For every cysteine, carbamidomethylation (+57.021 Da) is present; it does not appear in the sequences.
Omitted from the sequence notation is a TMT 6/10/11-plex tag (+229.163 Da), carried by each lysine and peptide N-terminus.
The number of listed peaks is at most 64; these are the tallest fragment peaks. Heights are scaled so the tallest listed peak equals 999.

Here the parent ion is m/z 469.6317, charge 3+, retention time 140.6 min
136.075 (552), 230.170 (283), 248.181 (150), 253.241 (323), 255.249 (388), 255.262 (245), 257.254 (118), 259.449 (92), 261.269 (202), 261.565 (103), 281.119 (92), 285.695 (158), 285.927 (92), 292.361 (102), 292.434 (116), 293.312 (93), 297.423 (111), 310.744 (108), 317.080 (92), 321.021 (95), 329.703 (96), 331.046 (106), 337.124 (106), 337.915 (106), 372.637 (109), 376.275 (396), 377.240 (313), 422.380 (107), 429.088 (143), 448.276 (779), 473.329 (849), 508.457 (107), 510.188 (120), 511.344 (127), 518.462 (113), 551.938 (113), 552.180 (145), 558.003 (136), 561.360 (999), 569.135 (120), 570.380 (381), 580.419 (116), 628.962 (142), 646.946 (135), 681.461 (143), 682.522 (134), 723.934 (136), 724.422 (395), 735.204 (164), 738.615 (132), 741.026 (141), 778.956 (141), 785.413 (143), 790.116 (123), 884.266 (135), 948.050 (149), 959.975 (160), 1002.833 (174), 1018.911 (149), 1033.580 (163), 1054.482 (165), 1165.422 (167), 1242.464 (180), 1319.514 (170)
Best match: FAIYLPPK (99%)
Mods: only the fixed ones; Precursor mass error: -0.4 ppm; Intensity explained: 40%; Bonds covered: 7 of 7; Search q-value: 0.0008
Marked peaks:
  376.275 y1+ +K
  473.329 y2+ +P
  570.380 y3+ +P
  285.695 y3++
  377.240 b1+ +F
  448.276 b2+ +A
  561.360 b3+ +I
  724.422 b4+ +Y
  136.075 Y immonium
  230.170 whole tag

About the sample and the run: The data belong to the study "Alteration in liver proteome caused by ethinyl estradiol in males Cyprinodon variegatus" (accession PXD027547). In terms of species, the sample is from Cyprinodon variegatus. Conditions of this sample: run type: fraction series; material: liver; sex: male; TMT mix: 5 ethinyl estradiol 100 ng/L pools and 5 solvent control (DMSO) pools; time: 7 days exposure. Enzymatic digestion was performed using trypsin. Spectrometer: LTQ Orbitrap Elite.